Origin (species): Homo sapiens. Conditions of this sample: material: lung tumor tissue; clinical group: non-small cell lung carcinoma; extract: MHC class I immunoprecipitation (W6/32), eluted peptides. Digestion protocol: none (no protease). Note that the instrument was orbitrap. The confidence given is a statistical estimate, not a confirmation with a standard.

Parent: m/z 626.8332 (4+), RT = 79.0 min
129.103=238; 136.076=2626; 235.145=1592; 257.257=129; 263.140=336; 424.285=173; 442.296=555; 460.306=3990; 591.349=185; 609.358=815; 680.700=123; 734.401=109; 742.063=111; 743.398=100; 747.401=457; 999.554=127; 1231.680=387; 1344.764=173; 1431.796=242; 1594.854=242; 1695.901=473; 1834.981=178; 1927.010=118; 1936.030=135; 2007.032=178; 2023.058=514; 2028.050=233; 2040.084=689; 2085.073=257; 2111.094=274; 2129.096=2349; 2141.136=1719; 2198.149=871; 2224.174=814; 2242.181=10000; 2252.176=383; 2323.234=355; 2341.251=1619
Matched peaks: {"747.401": "y7", "1231.680": "y12", "1344.764": "y13 +L", "1431.796": "y14 +S", "1594.854": "y15 +Y", "1695.901": "y16 +T", "2040.084": "y19 +STR", "680.700": "y19 3+", "2141.136": "y20 +T", "2242.181": "y21 +T", "2341.251": "y22 +V", "263.140": "b2 +YV", "999.554": "y9-NH3", "1834.981": "y17-NH3", "1936.030": "y18-NH3", "2023.058": "y19-NH3", "2224.174": "y21-H2O", "2323.234": "y22-H2O", "235.145": "a2", "136.076": "immonium Y"}
Sequence: YVTTSTRTYSLGSALRPSTSRSL, 0.90
Mods: none
Calculated mass: 2503.3031 Da
Intensity explained: 67%
Backbone bonds with an ion: 10 of 22
Source protein: Vimentin (VIM, P08670)
Protein's organism: Homo sapiens